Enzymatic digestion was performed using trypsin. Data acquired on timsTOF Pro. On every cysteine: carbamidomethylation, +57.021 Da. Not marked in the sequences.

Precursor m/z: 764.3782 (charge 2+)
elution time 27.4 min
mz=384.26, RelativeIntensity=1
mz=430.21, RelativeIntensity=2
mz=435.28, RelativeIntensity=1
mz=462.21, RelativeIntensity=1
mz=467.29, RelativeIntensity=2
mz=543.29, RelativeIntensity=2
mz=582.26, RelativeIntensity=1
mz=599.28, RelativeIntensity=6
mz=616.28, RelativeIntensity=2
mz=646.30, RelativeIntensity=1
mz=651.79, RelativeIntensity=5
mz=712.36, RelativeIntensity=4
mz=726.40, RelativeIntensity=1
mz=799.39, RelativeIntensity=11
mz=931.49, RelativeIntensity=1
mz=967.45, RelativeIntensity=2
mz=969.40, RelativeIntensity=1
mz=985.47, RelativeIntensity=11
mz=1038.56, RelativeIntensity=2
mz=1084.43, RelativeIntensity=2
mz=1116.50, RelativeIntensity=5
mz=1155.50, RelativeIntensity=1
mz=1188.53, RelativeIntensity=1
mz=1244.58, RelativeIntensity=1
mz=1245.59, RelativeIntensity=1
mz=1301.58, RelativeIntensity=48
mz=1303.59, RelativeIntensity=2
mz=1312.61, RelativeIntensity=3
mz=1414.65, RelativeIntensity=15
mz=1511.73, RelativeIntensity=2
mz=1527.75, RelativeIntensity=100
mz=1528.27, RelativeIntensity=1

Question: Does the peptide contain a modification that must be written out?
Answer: No, none.

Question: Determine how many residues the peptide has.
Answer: It has 14 residues.

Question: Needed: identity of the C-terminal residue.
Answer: Residue: lysine (K).

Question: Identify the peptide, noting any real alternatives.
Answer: {"IIGGAMWSLHEDAK": 0.99}

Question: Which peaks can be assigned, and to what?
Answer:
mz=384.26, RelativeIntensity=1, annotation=unassigned
mz=430.21, RelativeIntensity=2, annotation=unassigned
mz=435.28, RelativeIntensity=1, annotation=unassigned
mz=462.21, RelativeIntensity=1, annotation=y4
mz=467.29, RelativeIntensity=2, annotation=unassigned
mz=543.29, RelativeIntensity=2, annotation=b6
mz=582.26, RelativeIntensity=1, annotation=unassigned
mz=599.28, RelativeIntensity=6, annotation=y5
mz=616.28, RelativeIntensity=2, annotation=unassigned
mz=646.30, RelativeIntensity=1, annotation=unassigned
mz=651.79, RelativeIntensity=5, annotation=unassigned
mz=712.36, RelativeIntensity=4, annotation=y6
mz=726.40, RelativeIntensity=1, annotation=unassigned
mz=799.39, RelativeIntensity=11, annotation=y7
mz=931.49, RelativeIntensity=1, annotation=unassigned
mz=967.45, RelativeIntensity=2, annotation=y8-H2O
mz=969.40, RelativeIntensity=1, annotation=unassigned
mz=985.47, RelativeIntensity=11, annotation=y8
mz=1038.56, RelativeIntensity=2, annotation=unassigned
mz=1084.43, RelativeIntensity=2, annotation=unassigned
mz=1116.50, RelativeIntensity=5, annotation=y9
mz=1155.50, RelativeIntensity=1, annotation=unassigned
mz=1188.53, RelativeIntensity=1, annotation=unassigned
mz=1244.58, RelativeIntensity=1, annotation=unassigned
mz=1245.59, RelativeIntensity=1, annotation=unassigned
mz=1301.58, RelativeIntensity=48, annotation=y12
mz=1303.59, RelativeIntensity=2, annotation=unassigned
mz=1312.61, RelativeIntensity=3, annotation=unassigned
mz=1414.65, RelativeIntensity=15, annotation=y13
mz=1511.73, RelativeIntensity=2, annotation=unassigned
mz=1527.75, RelativeIntensity=100, annotation=precursor
mz=1528.27, RelativeIntensity=1, annotation=unassigned